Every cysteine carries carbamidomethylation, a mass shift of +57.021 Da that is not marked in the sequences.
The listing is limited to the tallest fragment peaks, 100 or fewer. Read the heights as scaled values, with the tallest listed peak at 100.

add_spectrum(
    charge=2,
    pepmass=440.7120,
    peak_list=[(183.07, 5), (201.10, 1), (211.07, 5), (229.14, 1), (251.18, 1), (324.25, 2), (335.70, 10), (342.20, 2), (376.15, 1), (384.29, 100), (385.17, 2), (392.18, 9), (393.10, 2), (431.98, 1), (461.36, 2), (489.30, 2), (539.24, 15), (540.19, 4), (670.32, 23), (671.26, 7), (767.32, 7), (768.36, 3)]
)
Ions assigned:
  183.07 a2
  211.07 b2
  335.70 y5++
  342.20 b3
  384.29 y6++
  392.18 y3
  393.10 y3 isotope
  489.30 b4
  539.24 y4
  540.19 y4 isotope
  670.32 y5
  671.26 y5 isotope
  767.32 y6
  768.36 y6 isotope
Shortlist: {"LPMFGCR": 0.99}
Chemical formula: C38H61N11O9S2
Theoretical neutral mass: 879.4095 Da
Precursor mass error: -0.1 ppm
Bonds covered: 4 of 6
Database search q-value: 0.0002
Residues the ladder does not order: G5-R7

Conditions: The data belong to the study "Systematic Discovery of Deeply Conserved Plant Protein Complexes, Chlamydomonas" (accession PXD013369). Organism: Chlamydomonas reinhardtii. Experimental condition: run type: fraction series; strain: UTEX 2337 (cell wall-less); material: whole cells; extract: nuclear extract (CelLytic PN kit); method: size exclusion fractionation (BioSep-SEC-s4000), Orbitrap Fusion; fraction: 27. Protease: trypsin. Fragment m/z values are accurate only to about 0.5.